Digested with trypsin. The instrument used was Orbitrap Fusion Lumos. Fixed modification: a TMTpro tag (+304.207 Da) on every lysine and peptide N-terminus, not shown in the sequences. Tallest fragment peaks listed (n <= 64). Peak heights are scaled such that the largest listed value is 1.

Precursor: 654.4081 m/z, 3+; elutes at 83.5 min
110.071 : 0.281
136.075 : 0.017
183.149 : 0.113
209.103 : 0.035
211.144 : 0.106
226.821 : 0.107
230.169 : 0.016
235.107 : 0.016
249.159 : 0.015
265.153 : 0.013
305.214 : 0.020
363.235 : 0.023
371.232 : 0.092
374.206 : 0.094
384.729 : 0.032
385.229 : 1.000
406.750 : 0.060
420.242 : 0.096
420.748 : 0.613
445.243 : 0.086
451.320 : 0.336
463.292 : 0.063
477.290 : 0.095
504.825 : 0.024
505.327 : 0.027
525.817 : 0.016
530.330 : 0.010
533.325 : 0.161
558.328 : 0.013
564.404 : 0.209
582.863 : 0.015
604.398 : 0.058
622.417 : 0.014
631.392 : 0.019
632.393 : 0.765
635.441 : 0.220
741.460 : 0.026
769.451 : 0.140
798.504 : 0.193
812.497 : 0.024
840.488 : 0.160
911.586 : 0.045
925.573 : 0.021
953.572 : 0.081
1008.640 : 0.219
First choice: DLVHAIPLYAIK
ID confidence: almost certain
PTMs: only the fixed ones | Explained intensity: 92% | Bond coverage: 11 of 11 | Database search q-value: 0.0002
Peaks accounted for: y1 +K = 451.320, y2 +I = 564.404, y3 +A = 635.441, y4 +Y = 798.504, y5 +L = 911.586, y6 +P = 1008.640, y6^2 = 504.825, b1 +D = 420.242, b2 +L = 533.325, b3 +V = 632.393, b4 +H = 769.451, b4^2 = 385.229, b5 +A = 840.488, b5^2 = 420.748, b6 +I = 953.572, b6^2 = 477.290, b7^2 +P = 525.817, a2 = 505.327, a3 = 604.398, a4 = 741.460, a5 = 812.497, a6 = 925.573, internal IP-CO = 183.149, internal HA = 209.103, internal IP = 211.144, internal YA = 235.107, internal PLY = 374.206, internal PLYA = 445.243, internal PLYAI = 558.328, immonium H = 110.071, immonium Y = 136.075, intact tag = 305.214